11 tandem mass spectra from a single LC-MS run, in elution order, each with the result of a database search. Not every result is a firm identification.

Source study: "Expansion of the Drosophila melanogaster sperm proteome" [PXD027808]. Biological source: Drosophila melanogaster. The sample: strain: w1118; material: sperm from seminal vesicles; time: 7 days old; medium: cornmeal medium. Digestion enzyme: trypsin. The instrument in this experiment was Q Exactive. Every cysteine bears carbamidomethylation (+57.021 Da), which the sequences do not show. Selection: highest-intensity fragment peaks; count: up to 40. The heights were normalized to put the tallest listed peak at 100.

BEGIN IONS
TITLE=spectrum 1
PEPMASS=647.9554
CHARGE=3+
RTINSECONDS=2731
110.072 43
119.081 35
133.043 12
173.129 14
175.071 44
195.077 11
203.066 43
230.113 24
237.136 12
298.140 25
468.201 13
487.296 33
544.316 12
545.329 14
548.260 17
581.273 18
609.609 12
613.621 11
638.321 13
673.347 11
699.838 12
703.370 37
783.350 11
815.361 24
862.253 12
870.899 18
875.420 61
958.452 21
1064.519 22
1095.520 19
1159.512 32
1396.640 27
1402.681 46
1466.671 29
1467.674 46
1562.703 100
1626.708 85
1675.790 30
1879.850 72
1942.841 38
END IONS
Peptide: DSLCAHVHM[Oxidation]GDSEVVNR - probable
Explained intensity: 64% | Protein: FI23230p1 (CG31652, Q0E8T7)
Explained peaks: 110.072 [imm. H] | 133.043 [imm. C(cam)] | 175.071 [a_2] | 203.066 [b_2] | 298.140 [b_3-H2O] | 468.201 [CAHV internal] | 487.296 [y_4] | 609.609 [y_16³⁺] | 703.370 [y_6] | 783.350 [b_7] | 875.420 [y_8] | 958.452 [y_9-CH4SO] | 1095.520 [y_10-CH4SO] | 1159.512 [y_10] | 1402.681 [y_13-CH4SO] | 1466.671 [y_13] | 1467.674 [y_13 13C] | 1562.703 [y_14-CH4SO] | 1626.708 [y_14] | 1675.790 [y_15-CH4SO]

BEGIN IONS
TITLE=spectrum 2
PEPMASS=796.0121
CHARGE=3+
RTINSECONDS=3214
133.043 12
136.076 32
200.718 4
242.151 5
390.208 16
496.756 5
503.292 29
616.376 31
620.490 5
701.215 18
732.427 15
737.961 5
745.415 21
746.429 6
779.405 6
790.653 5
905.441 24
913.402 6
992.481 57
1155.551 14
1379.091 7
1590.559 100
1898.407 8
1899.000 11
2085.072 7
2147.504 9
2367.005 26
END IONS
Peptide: CPDM[Oxidation]RPQDSGAYSCEIINTR - probable
Explained intensity: 49% | Protein: Terribly reduced optic lobes, isoform BD (trol, A0ACD4DAU3)
Explained peaks: 133.043 [a_1] | 136.076 [imm. Y] | 390.208 [y_3] | 503.292 [y_4] | 616.376 [y_5] | 745.415 [y_6] | 905.441 [y_7] | 992.481 [y_8] | 1155.551 [y_9]

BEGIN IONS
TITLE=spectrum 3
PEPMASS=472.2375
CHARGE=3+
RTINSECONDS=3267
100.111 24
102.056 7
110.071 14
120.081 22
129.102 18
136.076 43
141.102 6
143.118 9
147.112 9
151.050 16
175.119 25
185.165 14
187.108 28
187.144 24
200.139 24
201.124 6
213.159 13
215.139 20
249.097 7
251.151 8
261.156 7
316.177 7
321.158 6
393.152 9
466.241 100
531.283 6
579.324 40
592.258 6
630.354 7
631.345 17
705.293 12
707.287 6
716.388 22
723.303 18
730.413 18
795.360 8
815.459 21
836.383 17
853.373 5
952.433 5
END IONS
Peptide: QHGSPSELIGAYR - probable
Explained intensity: 44% | Protein: Dynein, axonemal, heavy chain 3, isoform D (Dnah3, Q9VZ77)
Explained peaks: 102.056 [imm. E] | 110.071 [imm. H] | 136.076 [imm. Y] | 175.119 [y_1] | 249.097 [b_2-NH3] | 321.158 [y_2-NH3] | 393.152 [b_4-NH3] | 466.241 [y_4] | 579.324 [y_5] | 705.293 [b_7-H2O] | 723.303 [b_7] | 836.383 [b_8]

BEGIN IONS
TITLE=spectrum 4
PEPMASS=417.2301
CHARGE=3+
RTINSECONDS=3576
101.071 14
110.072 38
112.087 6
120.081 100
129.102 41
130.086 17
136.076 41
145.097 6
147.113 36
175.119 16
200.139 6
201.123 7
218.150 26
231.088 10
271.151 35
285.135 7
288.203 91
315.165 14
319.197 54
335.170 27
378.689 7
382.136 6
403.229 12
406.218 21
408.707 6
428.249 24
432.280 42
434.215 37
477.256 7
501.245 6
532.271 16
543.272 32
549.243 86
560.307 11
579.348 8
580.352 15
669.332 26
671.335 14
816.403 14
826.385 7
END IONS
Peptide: KGELDQFITAK - confident
Explained intensity: 44% | Protein: AT05261p (CG31652, Q58CJ1)
Explained peaks: 101.071 [imm. Q] | 120.081 [imm. F] | 129.102 [y_1-H2O] | 130.086 [y_1-NH3] | 147.113 [y_1] | 200.139 [y_2-H2O] | 201.123 [y_2-NH3] | 218.150 [y_2] | 315.165 [b_3] | 319.197 [y_3] | 428.249 [b_4] | 432.280 [y_4] | 543.272 [b_5] | 579.348 [y_5] | 671.335 [b_6]
Likely co-fragmented peptide: RNYDLNAFHEDLR, 4+, precursor 416.45. Ions: 175.119 [y_1] | 271.151 [b_2] | 288.203 [y_2] | 403.229 [y_3] | 434.215 [b_3] | 532.271 [y_4] | 549.243 [b_4] | 669.332 [y_5] | 816.403 [y_6]

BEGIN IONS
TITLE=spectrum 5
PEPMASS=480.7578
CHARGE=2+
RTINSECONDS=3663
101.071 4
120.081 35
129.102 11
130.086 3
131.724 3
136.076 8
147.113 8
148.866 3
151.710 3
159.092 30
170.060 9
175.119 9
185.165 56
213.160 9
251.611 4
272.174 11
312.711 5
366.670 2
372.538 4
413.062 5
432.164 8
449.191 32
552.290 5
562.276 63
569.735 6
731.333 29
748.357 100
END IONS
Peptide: LVWLCNR - probable
Explained intensity: 72%
Explained peaks: 159.092 [imm. W] | 175.119 [y_1] | 185.165 [a_2] | 213.160 [b_2] | 432.164 [y_3-NH3] | 449.191 [y_3] | 562.276 [y_4] | 731.333 [y_5-NH3] | 748.357 [y_5]

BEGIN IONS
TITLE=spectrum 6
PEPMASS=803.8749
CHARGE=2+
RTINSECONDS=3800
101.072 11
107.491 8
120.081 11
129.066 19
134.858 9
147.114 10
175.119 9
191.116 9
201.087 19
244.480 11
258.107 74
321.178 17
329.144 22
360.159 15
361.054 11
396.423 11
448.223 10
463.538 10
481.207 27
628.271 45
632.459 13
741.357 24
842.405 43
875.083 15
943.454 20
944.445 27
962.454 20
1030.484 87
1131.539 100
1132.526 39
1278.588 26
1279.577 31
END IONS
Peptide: AGEAFTSTTIFCSSK - confident
Explained intensity: 69% | Protein: Titin (sls, Q9I7U4)
Explained peaks: 101.072 [a_2] | 120.081 [imm. F] | 129.066 [b_2] | 147.114 [y_1] | 201.087 [EA internal] | 258.107 [b_3] | 321.178 [y_3] | 329.144 [b_4] | 481.207 [y_4] | 628.271 [y_5] | 741.357 [y_6] | 842.405 [y_7] | 943.454 [y_8] | 1030.484 [y_9] | 1131.539 [y_10] | 1278.588 [y_11]

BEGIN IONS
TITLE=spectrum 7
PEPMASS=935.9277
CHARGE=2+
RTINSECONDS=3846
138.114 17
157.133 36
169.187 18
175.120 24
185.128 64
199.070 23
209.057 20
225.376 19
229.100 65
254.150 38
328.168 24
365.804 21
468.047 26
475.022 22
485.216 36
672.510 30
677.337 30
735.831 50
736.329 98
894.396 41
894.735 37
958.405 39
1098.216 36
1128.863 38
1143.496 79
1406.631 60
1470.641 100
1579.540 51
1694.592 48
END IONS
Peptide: ALSEPMVNACVDVYM[Oxidation]R - probable
Explained intensity: 41% | Protein: Dynein heavy chain at 16F (Dhc16F, Q9VWZ3)
Explained peaks: 157.133 [a_2] | 175.120 [y_1] | 185.128 [b_2] | 254.150 [b_3-H2O] | 328.168 [PMV internal] | 485.216 [y_3] | 735.831 [y_12²⁺] | 958.405 [y_7] | 1143.496 [y_9] | 1470.641 [y_12]

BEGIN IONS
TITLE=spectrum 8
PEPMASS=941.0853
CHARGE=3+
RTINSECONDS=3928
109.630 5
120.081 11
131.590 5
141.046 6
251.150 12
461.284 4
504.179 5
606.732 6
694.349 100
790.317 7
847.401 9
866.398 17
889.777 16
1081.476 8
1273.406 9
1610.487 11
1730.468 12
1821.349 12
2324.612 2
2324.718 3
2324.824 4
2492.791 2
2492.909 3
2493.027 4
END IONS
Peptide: IHHPSGFAQFTDCQNSQGDPSTSFR - possible
Explained peaks: 120.081 [imm. F] | 251.150 [b_2] | 694.349 [y_6] | 866.398 [y_8] | 1081.476 [y_10]

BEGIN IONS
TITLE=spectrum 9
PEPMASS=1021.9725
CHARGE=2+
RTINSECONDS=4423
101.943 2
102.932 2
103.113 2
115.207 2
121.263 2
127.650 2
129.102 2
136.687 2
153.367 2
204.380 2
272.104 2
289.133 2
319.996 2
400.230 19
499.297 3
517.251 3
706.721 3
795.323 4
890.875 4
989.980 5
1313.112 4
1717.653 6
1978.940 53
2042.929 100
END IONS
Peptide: KCDLYDDLTM[Oxidation]CIVPQR - probable
Explained intensity: 58% | Protein: MIP05510p (CG12973, Q9VP43)
Explained peaks: 272.104 [b_2-NH3] | 289.133 [b_2] | 400.230 [y_3] | 499.297 [y_4] | 517.251 [b_4] | 795.323 [b_6] | 2042.929 [precursor]

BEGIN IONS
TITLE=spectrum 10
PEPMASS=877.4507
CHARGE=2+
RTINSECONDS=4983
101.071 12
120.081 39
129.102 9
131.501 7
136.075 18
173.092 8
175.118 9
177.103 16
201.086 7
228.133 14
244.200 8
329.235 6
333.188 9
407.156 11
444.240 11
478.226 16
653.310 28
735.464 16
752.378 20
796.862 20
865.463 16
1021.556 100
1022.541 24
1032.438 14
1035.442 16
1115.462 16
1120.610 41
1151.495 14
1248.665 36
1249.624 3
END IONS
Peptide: GFSDVQVGVIVFEETK - probable
Explained intensity: 61%
Explained peaks: 101.071 [imm. Q] | 120.081 [imm. F] | 129.102 [y_1-H2O] | 177.103 [a_2] | 228.133 [VQ internal] | 407.156 [b_4] | 653.310 [y_5] | 752.378 [y_6] | 865.463 [y_7] | 1021.556 [y_9] | 1120.610 [y_10] | 1248.665 [b_12]

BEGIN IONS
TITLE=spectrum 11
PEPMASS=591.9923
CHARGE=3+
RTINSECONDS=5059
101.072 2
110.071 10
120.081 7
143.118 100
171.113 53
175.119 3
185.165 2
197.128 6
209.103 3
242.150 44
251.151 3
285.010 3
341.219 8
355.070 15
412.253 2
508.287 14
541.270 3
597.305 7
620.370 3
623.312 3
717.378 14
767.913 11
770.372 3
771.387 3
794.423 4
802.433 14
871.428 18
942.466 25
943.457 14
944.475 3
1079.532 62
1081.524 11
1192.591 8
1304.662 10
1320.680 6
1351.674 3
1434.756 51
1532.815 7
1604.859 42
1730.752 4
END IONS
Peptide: GLAVLQLHATFDSFVR - confident
Explained intensity: 66% | Protein: MIP05510p (CG12973, Q9VP43)
Explained peaks: 101.072 [imm. Q] | 110.071 [imm. H] | 120.081 [imm. F] | 143.118 [a_2] | 171.113 [b_2] | 175.119 [y_1] | 209.103 [HA internal] | 242.150 [b_3] | 251.151 [LH internal] | 341.219 [b_4] | 412.253 [AVLQ internal] | 508.287 [y_4] | 623.312 [y_5] | 717.378 [y_12²⁺] | 770.372 [y_6] | 802.433 [y_14²⁺] | 871.428 [y_7] | 942.466 [y_8] | 1079.532 [y_9] | 1320.680 [y_11] | 1532.815 [y_13]